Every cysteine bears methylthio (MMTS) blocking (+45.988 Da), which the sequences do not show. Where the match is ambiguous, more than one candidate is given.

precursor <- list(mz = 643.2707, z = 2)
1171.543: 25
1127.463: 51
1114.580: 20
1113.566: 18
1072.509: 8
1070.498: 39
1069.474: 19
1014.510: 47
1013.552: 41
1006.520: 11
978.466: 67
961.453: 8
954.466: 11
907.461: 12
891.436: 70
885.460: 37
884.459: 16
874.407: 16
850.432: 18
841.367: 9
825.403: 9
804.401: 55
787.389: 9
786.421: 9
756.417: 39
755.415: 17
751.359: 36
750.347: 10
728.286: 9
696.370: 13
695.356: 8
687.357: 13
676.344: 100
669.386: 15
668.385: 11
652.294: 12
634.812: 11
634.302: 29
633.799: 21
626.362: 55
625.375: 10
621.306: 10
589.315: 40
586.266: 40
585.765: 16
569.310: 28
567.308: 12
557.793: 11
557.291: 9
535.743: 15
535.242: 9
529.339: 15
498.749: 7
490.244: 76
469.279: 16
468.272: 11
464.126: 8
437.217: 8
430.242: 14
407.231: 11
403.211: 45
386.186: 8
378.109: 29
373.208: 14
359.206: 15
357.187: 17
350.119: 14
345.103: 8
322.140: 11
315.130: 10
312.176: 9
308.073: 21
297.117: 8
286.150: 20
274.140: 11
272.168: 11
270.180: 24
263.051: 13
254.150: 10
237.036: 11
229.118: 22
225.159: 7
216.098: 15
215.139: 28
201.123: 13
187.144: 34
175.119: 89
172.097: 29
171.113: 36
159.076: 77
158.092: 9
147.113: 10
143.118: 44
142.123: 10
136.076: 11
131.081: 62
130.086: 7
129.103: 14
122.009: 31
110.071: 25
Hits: {"SACSSQSVSPMR": 0.99}
Chemical formula: C48H84N16O19S3; Theoretical neutral mass: 1284.5261 Da; Error: +0.6 ppm; Explained intensity: 36%; Bond coverage: 9 of 11; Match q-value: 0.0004; From protein: Growth factor receptor-bound protein 14 (Grb14, O88900); Residues: 356-367; Order not fixed by the main ion series: S1-A2, P10-M11
Labelled peaks: 175.12 y1+, 403.21 y3+, 490.24 y4+, 589.32 y5+, 676.34 y6+, 804.40 y7+, 891.44 y8+, 978.47 y9+, 1127.46 y10+, 159.08 b2+, 308.07 b3+, 158.09 y1-NH3+, 386.19 y3-NH3+, 874.41 y8-NH3+, 437.22 y8-H2O++, 464.13 b5-H2O+, 131.08 a2+, 274.14 internal SVS
Probably mixed in: GIVEESVTGVHR/2 at m/z 641.84, with 171.11 b2+, 270.18 b3+, 312.18 y2+, 668.39 y6+, 755.42 y7+, 884.46 y8+

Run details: The specimen is from Rattus norvegicus. Recorded for this sample: strain: BXH6 recombinant inbred; material: liver; genotype: Tuft1 nonsense mutant. Proteolysis: trypsin. MS/MS on Orbitrap Exploris 480, fragmentation by HCD.